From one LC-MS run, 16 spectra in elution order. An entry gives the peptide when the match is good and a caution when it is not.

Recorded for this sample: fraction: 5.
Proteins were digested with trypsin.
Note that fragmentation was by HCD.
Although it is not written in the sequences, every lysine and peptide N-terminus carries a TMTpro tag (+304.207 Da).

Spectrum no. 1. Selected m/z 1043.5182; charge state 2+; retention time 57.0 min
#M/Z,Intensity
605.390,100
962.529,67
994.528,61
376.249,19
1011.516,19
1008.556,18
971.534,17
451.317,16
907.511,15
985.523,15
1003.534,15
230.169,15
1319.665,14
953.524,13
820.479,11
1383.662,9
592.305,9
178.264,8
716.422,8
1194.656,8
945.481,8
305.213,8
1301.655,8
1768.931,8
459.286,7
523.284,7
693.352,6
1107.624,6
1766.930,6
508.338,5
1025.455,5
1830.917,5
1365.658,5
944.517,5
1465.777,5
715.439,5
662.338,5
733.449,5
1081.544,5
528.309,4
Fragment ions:
* 451.32 = y1 +K
* 508.34 = y2 +G
* 605.39 = y3 +P
* 733.45 = y4 +Q
* 820.48 = y5 +S
* 907.51 = y6 +S
* 1008.56 = y7 +T
* 1107.62 = y8 +V
* 1194.66 = y9 +S
* 376.25 = b1 +A
* 523.28 = b2 +M[Oxidation]
* 715.44 = y4-H2O
* 716.42 = y4-NH3
* 1465.78 = y12-H3PO4
* 459.29 = b2-CH4SO
* 592.31 = b3-H3PO4
* 693.35 = b4-H3PO4
* 1081.54 = b8-H3PO4
* 1383.66 = b11-H3PO4
* 994.53 = parent-H3PO4²⁺
* 1011.52 = parent-CH4SO²⁺
* 305.21 = tag ion
Putative peptide: AM[Oxidation]S[Phospho]TTSVTSSQPGK (likely); AM[Oxidation]ST[Phospho]TSVTSSQPGK (unlikely); AM[Oxidation]STT[Phospho]SVTSSQPGK (unlikely)

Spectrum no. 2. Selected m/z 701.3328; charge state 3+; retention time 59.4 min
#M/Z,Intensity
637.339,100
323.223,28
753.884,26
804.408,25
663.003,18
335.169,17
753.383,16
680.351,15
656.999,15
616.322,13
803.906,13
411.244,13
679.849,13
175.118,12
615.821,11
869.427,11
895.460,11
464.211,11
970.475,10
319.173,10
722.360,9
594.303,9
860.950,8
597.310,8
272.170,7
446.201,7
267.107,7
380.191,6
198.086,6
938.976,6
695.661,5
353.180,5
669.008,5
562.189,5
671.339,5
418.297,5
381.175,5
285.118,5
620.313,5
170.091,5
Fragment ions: none made
Putative peptide: no reliable match

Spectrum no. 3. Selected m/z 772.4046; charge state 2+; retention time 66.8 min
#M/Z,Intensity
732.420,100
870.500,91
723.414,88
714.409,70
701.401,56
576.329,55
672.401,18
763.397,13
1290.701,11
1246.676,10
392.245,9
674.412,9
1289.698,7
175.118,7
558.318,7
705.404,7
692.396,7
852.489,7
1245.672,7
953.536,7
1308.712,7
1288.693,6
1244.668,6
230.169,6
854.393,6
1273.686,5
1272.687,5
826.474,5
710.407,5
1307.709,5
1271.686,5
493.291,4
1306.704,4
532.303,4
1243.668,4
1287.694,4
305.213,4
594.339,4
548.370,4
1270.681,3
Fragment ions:
* 175.12 = y1 +R
* 672.40 = y6
* 870.50 = y8 +PT
* 392.25 = b1 +S
* 493.29 = b2 +T
* 558.32 = y5-NH3
* 852.49 = y8-H2O
* 953.54 = y9-H3PO4
* 576.33 = b3-H3PO4
* 854.39 = b5-H2O
* 723.41 = parent-H3PO4²⁺
* 763.40 = parent-H2O²⁺
* 305.21 = tag ion
Putative peptide: STT[Phospho]PTPSVITR (possible)

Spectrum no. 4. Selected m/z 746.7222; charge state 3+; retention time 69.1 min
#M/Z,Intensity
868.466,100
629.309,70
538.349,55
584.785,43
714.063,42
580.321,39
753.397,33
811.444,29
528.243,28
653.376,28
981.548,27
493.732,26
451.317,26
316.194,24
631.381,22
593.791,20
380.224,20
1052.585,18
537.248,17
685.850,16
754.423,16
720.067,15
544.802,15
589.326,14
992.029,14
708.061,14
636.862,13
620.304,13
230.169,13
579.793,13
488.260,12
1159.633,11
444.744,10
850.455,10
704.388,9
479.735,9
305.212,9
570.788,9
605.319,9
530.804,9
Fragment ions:
* 451.32 = y1 +K
* 538.35 = y2 +S
* 653.38 = y3 +D
* 754.42 = y4 +T
* 811.44 = y5 +G
* 868.47 = y6 +G
* 981.55 = y7 +I
* 1052.59 = y8 +A
* 493.73 = b5²⁺
* 537.25 = b6²⁺ +S
* 593.79 = b7²⁺ +L
* 629.31 = b8²⁺ +A
* 685.85 = b9²⁺ +I
* 850.46 = y6-H2O
* 631.38 = b3-H3PO4
* 316.19 = b3-H3PO4²⁺
* 380.22 = b4-H3PO4²⁺
* 444.74 = b5-H3PO4²⁺
* 488.26 = b6-H3PO4²⁺
* 528.24 = b6-H2O²⁺
* 544.80 = b7-H3PO4²⁺
* 584.79 = b7-H2O²⁺
* 1159.63 = b8-H3PO4
* 580.32 = b8-H3PO4²⁺
* 620.30 = b8-H2O²⁺
* 636.86 = b9-H3PO4²⁺
* 714.06 = parent-H3PO4³⁺
* 305.21 = tag ion
Putative peptide: RS[Phospho]TQESLAIGGTDSK (possible); RST[Phospho]QESLAIGGTDSK (possible)

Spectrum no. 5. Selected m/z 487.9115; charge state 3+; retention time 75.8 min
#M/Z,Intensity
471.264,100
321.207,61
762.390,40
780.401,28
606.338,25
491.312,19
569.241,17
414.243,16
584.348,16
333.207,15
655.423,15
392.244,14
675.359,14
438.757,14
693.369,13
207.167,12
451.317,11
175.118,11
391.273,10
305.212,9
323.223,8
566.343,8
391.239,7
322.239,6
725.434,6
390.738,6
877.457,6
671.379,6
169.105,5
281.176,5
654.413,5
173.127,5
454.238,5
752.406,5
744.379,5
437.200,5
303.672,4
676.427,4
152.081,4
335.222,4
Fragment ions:
* 175.12 = y1 +R
* 569.24 = y5
* 392.24 = b1 +S
* 491.31 = b2 +V
* 606.34 = b3 +D
* 693.37 = b4 +S
* 780.40 = b5 +S
* 414.24 = y4-H3PO4
* 471.26 = y5-H3PO4
* 584.35 = y6-H3PO4
* 671.38 = y7-H3PO4
* 675.36 = b4-H2O
* 762.39 = b5-H2O
* 752.41 = a5
* 305.21 = tag ion
Putative peptide: SVDSSLGGLS[Phospho]R (confident)
Modified residues: phosphorylation on S10 | Formula: C51[13C]7H102N15[15N]2O24P | Calculated monoisotopic mass: 1460.7197 Da

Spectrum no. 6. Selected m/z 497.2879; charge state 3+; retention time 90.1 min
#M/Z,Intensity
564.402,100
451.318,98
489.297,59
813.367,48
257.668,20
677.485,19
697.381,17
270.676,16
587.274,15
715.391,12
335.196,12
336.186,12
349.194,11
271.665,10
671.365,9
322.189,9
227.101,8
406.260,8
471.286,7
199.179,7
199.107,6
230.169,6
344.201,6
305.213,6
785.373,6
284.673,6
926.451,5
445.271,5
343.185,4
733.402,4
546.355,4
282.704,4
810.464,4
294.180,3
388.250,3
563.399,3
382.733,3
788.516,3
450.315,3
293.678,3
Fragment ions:
* 451.32 = y1 +K
* 564.40 = y2 +I
* 282.70 = y2²⁺
* 677.49 = y3 +I
* 406.26 = b1 +T
* 587.27 = b2 +T[Phospho]
* 813.37 = b4 +PE
* 926.45 = b5 +I
* 788.52 = y4-H2O
* 489.30 = b2-H3PO4
* 715.39 = b4-H3PO4
* 785.37 = a4
* 199.11 = PE-CO internal
* 227.10 = PE internal
* 305.21 = tag ion
Putative peptide: TT[Phospho]PEIIK (confident)
Modified residues: phosphorylation on T2 | Formula: C52[13C]14H115N10[15N]4O21P | Calculated monoisotopic mass: 1488.8450 Da

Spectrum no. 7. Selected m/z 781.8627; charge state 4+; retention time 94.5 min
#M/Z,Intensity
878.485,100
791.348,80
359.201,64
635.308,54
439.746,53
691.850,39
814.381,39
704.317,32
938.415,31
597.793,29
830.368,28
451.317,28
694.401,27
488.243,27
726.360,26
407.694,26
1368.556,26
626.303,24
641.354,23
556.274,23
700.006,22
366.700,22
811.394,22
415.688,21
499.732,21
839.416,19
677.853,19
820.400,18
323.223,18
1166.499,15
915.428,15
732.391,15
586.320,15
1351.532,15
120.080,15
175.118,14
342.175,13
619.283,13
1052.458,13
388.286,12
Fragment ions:
* 175.12 = y1 +R
* 359.20 = y3 +PS
* 488.24 = y4 +E
* 704.32 = y6 +SE
* 791.35 = y7 +S
* 938.42 = y8 +F
* 1052.46 = y9 +N
* 1166.50 = y10 +N
* 1368.56 = y12 +SD
* 830.37 = b4
* 415.69 = b4²⁺
* 499.73 = b6²⁺ +PA
* 556.27 = b7²⁺ +L
* 635.31 = b9²⁺ +TG
* 691.85 = b10²⁺ +L
* 342.18 = y3-NH3
* 1351.53 = y12-NH3
* 732.39 = b4-H3PO4
* 366.70 = b4-H3PO4²⁺
* 597.79 = b8-H2O²⁺
* 586.32 = b9-H3PO4²⁺
* 626.30 = b9-H2O²⁺
* 726.36 = b11-H2O²⁺
* 820.40 = b13-H2O²⁺
* 120.08 = imm F
Putative peptide: RS[Phospho]SDPALTGLSTSVSDNNFSSEEPSR (likely); RSS[Phospho]DPALTGLSTSVSDNNFSSEEPSR (unlikely)

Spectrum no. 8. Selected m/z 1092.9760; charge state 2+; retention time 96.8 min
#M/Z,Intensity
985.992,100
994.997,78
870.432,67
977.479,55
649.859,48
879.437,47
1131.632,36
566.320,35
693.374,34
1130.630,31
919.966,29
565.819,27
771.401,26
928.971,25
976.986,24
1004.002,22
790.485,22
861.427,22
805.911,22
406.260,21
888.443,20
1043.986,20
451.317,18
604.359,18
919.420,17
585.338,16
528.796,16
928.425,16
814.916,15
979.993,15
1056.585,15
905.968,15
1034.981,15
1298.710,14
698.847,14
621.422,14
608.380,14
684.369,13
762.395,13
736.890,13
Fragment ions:
* 608.38 = b2 +FR
* 698.85 = b8²⁺
* 790.49 = b4-H3PO4
* 1056.59 = b6-H3PO4
* 585.34 = b7-H3PO4²⁺
* 1298.71 = b8-H3PO4
* 649.86 = b8-H3PO4²⁺
* 693.37 = b9-H3PO4²⁺
* 736.89 = b10-H3PO4²⁺
* 928.43 = b13-H3PO4²⁺
* 1043.99 = parent-H3PO4²⁺
Putative peptide: FRIS[Phospho]HELESSSS[Phospho]EVN (possible); FRIS[Phospho]HELESSS[Phospho]SEVN (unlikely); FRIS[Phospho]HELESS[Phospho]SSEVN (unlikely)

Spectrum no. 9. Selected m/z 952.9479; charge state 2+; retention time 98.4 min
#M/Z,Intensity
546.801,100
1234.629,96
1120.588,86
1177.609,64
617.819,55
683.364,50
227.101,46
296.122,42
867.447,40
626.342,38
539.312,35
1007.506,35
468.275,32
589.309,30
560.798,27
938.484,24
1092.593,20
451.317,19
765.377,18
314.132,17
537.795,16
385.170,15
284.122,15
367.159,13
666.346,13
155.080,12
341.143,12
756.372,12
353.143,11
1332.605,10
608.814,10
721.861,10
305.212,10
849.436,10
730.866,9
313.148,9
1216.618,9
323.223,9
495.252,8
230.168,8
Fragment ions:
* 468.28 = b1 +Y
* 539.31 = b2 +A
* 626.34 = b3 +S
* 683.36 = b4 +G
* 867.45 = b6 +PS
* 938.48 = b7 +A
* 1332.61 = b11
* 849.44 = b6-H2O
* 1007.51 = b8-H3PO4
* 1120.59 = b9-H3PO4
* 1177.61 = b10-H3PO4
* 1234.63 = b11-H3PO4
* 155.08 = GP internal
* 227.10 = PE internal
* 284.12 = GPE internal
* 296.12 = PES-H2O internal
* 313.15 = ASGP internal
* 314.13 = PES internal
* 341.14 = GGPE internal
* 385.17 = PESA internal
* 305.21 = tag ion
Putative peptide: YASGPSAS[Phospho]LGGPESAVA (confident)
Modified residues: phosphorylation on S8 | Formula: C73[13C]7H127N18[15N]2O31P | Calculated monoisotopic mass: 1903.8889 Da

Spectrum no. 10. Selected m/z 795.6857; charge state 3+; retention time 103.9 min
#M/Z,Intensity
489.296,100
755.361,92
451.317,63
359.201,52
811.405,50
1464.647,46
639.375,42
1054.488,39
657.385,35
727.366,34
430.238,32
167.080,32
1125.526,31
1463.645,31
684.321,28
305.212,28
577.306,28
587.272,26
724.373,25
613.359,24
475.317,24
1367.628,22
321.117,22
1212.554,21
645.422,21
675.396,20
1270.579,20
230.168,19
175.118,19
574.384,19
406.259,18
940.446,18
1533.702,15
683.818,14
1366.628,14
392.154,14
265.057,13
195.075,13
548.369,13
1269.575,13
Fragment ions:
* 175.12 = y1 +R
* 359.20 = y3 +PS
* 430.24 = y4 +A
* 577.31 = y5 +F
* 724.37 = y6 +F
* 811.41 = y7 +S
* 940.45 = y8 +E
* 1054.49 = y9 +N
* 1125.53 = y10 +A
* 1212.55 = y11 +S
* 1269.58 = y12 +G
* 1366.63 = y13 +P
* 683.82 = y13²⁺
* 406.26 = b1 +T
* 587.27 = b2 +T[Phospho]
* 684.32 = b3 +P
* 755.36 = b4 +A
* 489.30 = b2-H3PO4
* 657.39 = b4-H3PO4
* 727.37 = a4
* 265.06 = PS[Phospho] internal
* 305.21 = tag ion
* 1367.63 = y13 M+1
Putative peptide: TT[Phospho]PAPS[Phospho]PGSANESFFAPSR (confident)
Modified residues: phosphorylation on T2 and phosphorylation on S6 | Formula: C92[13C]7H152N24[15N]2O38P2 | Calculated monoisotopic mass: 2384.0412 Da

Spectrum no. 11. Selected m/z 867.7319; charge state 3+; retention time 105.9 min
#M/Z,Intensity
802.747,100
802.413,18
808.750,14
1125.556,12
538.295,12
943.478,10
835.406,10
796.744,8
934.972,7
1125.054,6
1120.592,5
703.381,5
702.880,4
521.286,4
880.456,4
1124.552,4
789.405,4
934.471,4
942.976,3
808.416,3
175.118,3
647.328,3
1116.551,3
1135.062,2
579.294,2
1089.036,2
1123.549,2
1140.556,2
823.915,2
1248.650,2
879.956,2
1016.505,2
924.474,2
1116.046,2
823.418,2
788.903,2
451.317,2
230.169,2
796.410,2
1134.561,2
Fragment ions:
* 175.12 = y1 +R
* 538.30 = y4 +YIS
* 823.42 = y7 +VAD
* 924.47 = y8 +T
* 1120.59 = y10 +PV
* 1248.65 = y11 +Q
* 702.88 = y12²⁺ +R
* 788.90 = y14²⁺ +GD
* 521.29 = b2 +TD
* 879.96 = y16-H3PO4²⁺
* 647.33 = b4-H3PO4
* 703.38 = y12²⁺ M+1
Putative peptide: TDGS[Phospho]IS[Phospho]GDRQPVTVADYISR (probable)
Modified residues: phosphorylation on S4 and phosphorylation on S6 | Formula: C97[13C]7H172N28[15N]2O43P2 | Calculated monoisotopic mass: 2600.1845 Da

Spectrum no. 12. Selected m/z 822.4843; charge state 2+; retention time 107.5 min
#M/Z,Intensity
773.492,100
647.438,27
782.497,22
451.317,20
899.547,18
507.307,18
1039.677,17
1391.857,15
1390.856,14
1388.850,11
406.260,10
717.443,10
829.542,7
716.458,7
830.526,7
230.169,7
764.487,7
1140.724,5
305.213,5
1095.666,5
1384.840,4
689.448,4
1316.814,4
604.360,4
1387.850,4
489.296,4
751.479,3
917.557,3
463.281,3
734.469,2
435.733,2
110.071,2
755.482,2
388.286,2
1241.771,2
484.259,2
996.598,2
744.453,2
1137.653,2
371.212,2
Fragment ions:
* 451.32 = y1 +K
* 647.44 = y3 +PV
* 1137.65 = y7
* 406.26 = b1 +T
* 507.31 = b2 +T
* 604.36 = b3 +P
* 717.44 = b4 +L
* 830.53 = b5 +L
* 716.46 = y4-H3PO4
* 829.54 = y5-H3PO4
* 1039.68 = y7-H3PO4
* 1140.72 = y8-H3PO4
* 489.30 = b2-H2O
* 899.55 = b6-H3PO4
* 996.60 = b7-H3PO4
* 1095.67 = b8-H3PO4
* 689.45 = a4
* 773.49 = parent-H3PO4²⁺
* 305.21 = tag ion
Putative peptide: TTPLLS[Phospho]PVK (confident)
Modified residues: phosphorylation on S6 | Formula: C60[13C]14H129N12[15N]4O22P | Calculated monoisotopic mass: 1642.9556 Da

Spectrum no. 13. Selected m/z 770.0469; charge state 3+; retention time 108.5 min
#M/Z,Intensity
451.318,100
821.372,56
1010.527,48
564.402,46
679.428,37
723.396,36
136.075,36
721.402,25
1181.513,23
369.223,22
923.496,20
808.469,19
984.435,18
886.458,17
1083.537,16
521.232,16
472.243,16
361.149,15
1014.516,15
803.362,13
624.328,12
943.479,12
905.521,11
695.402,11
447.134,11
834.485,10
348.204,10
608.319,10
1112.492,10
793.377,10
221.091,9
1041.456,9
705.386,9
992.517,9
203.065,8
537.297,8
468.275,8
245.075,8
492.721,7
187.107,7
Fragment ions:
* 451.32 = y1 +K
* 564.40 = y2 +L
* 679.43 = y3 +D
* 808.47 = y4 +E
* 923.50 = y5 +D
* 1010.53 = y6 +S
* 468.28 = b1 +Y
* 821.37 = b4 +S[Phospho]SV
* 984.44 = b5 +Y
* 1041.46 = b6 +G
* 1112.49 = b7 +A
* 992.52 = y6-H2O
* 537.30 = b2-H3PO4
* 624.33 = b3-H3PO4
* 723.40 = b4-H3PO4
* 803.36 = b4-H2O
* 886.46 = b5-H3PO4
* 943.48 = b6-H3PO4
* 1014.52 = b7-H3PO4
* 1181.51 = b8-H2O
* 793.38 = a4
* 187.11 = SV internal
* 203.07 = SD internal
* 221.09 = YG internal
* 245.08 = DE internal
* 447.13 = SDED internal
* 136.08 = imm Y
Putative peptide: YS[Phospho]SVYGASVSDEDLK (probable); YSS[Phospho]VYGASVSDEDLK (unlikely)
Modified residues: phosphorylation on S2 | Formula: C86[13C]14H157N18[15N]4O37P | Calculated monoisotopic mass: 2307.1169 Da

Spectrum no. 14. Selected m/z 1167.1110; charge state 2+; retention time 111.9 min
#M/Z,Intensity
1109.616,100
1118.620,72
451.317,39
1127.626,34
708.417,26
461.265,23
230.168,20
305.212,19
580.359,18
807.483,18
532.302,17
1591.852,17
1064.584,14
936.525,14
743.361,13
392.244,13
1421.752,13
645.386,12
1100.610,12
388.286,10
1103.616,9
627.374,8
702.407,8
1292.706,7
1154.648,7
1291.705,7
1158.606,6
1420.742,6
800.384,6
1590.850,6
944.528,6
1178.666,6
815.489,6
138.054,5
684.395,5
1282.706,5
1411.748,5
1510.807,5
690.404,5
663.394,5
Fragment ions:
* 451.32 = y1 +K
* 580.36 = y2 +E
* 708.42 = y3 +Q
* 807.48 = y4 +V
* 936.53 = y5 +E
* 1064.58 = y6 +Q
* 1291.71 = y8 +NI
* 1420.74 = y9 +E
* 1590.85 = y11 +GI
* 392.24 = b1 +S
* 743.36 = b4 +S[Phospho]AI
* 800.38 = b5 +G
* 690.40 = y3-H2O
* 461.27 = b2-H3PO4
* 532.30 = b3-H3PO4
* 645.39 = b4-H3PO4
* 702.41 = b5-H3PO4
* 815.49 = b6-H3PO4
* 944.53 = b7-H3PO4
* 305.21 = tag ion
* 1292.71 = y8 M+1
Putative peptide: SS[Phospho]AIGIENIQEVQEK (confident)
Modified residues: phosphorylation on S2 | Formula: C85[13C]14H168N21[15N]4O36P | Calculated monoisotopic mass: 2332.2173 Da

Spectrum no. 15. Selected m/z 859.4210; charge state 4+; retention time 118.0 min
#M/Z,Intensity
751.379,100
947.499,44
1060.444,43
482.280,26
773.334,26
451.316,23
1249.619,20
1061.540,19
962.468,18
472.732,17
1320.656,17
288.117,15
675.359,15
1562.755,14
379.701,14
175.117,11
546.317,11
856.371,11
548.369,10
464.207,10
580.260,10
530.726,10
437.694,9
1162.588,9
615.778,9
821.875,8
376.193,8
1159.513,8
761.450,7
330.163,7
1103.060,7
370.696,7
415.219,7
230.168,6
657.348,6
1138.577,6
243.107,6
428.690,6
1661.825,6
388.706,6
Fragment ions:
* 175.12 = y1 +R
* 482.28 = y4 +GLH
* 751.38 = y7 +PGD
* 376.19 = y7²⁺
* 947.50 = y9 +PV
* 1061.54 = y10 +N
* 1162.59 = y11 +T
* 1249.62 = y12 +S
* 1320.66 = y13 +A
* 1562.76 = y15 +NQ
* 1661.83 = y16 +V
* 1103.06 = y21²⁺
* 1138.58 = y22²⁺ +A
* 773.33 = b4
* 1060.44 = b7 +TAD
* 1159.51 = b8 +V
* 546.32 = b3-H3PO4
* 675.36 = b4-H3PO4
* 856.37 = b5-H2O
* 962.47 = b7-H3PO4
* 243.11 = NQ internal
* 288.12 = TAD internal
* 330.16 = SEL internal
Putative peptide: TS[Phospho]AETADVATSELLVNQASTNPVPGDGLHR (likely); T[Phospho]SAETADVATSELLVNQASTNPVPGDGLHR (unlikely)

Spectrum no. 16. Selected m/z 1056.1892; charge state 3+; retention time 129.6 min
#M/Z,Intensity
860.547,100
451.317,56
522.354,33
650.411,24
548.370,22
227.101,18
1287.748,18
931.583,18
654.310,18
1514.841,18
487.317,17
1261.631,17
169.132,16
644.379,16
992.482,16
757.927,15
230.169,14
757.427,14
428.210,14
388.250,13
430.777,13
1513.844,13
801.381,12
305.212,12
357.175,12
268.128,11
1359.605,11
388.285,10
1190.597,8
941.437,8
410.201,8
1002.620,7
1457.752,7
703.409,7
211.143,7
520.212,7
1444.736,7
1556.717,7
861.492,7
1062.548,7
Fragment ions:
* 451.32 = y1 +K
* 522.35 = y2 +A
* 650.41 = y3 +Q
* 860.55 = y5 +PL
* 430.78 = y5²⁺
* 931.58 = y6 +A
* 1002.62 = y7 +A
* 1287.75 = y10 +PST
* 644.38 = y10²⁺
* 1513.84 = y12 +PE
* 757.43 = y12²⁺
* 487.32 = b2-H3PO4
* 654.31 = b3-H3PO4
* 801.38 = b4-H3PO4
* 1359.61 = b10-H3PO4
* 211.14 = PL internal
* 227.10 = PE internal
* 357.18 = PSTA internal
* 428.21 = PSTAA internal
* 305.21 = tag ion
* 757.93 = y12²⁺ M+1
* 1514.84 = y12 M+1
Putative peptide: T[Phospho]VS[Phospho]FSAAEEAPVPEPSTAAPLQAK (probable); T[Phospho]VSFS[Phospho]AAEEAPVPEPSTAAPLQAK (unlikely)
Modified residues: phosphorylation on T1 and phosphorylation on S3 | Formula: C122[13C]14H220N28[15N]4O49P2 | Calculated monoisotopic mass: 3165.5533 Da